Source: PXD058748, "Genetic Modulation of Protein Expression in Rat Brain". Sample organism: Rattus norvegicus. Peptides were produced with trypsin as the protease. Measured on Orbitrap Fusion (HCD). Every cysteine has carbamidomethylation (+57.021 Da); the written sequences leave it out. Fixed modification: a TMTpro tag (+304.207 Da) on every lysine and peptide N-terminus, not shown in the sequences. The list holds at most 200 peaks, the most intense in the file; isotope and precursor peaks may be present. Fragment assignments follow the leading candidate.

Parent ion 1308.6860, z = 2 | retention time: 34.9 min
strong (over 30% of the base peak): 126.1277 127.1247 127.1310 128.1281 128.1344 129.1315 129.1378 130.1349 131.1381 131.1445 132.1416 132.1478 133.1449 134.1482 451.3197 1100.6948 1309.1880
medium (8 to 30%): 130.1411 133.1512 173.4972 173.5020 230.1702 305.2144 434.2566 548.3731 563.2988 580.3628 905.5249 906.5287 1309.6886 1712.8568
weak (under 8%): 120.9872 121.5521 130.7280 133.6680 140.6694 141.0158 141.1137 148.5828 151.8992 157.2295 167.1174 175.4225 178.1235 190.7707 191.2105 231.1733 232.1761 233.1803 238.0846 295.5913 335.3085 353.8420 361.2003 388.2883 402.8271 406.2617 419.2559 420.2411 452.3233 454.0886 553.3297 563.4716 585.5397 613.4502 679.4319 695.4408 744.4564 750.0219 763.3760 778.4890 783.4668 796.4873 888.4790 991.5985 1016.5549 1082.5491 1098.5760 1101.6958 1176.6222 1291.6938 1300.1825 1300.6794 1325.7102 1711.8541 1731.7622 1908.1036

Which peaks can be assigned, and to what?
y1	451.3197
y2	580.3628
y3	679.4319
y5	905.5249
b1	434.2566
b2	563.2988
b4	763.3760
b9	1711.8541
y6-H2O	1016.5549
a1	406.2617
precursor-NH3^2	1300.1825
tag ion	305.2144
reporter	126.1277
reporter	127.1247
reporter	127.1310
reporter	128.1281
reporter	128.1344
reporter	129.1315
reporter	129.1378
reporter	130.1349
reporter	130.1411
reporter	131.1381
reporter	131.1445
reporter	132.1416
reporter	132.1478
reporter	133.1449
reporter	133.1512
reporter	134.1482
y1 M+1	452.3233
y5 M+1	906.5287
precursor-NH3^2 M+1	1300.6794
b9 M+1	1712.8568

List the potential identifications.
EEAEEKEEEPEVEK
Probability correct: 99%
Next best: none close

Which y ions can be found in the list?
y1, y2, y3 and y5.

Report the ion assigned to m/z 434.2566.
m/z: 434.2566 | Ion: b1 | Description: the first residue (E), charge 1+

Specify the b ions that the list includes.
b1, b2, b4 and b9.

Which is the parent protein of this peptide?
Neurofilament medium polypeptide (Nefm, P12839), residues 489 to 502.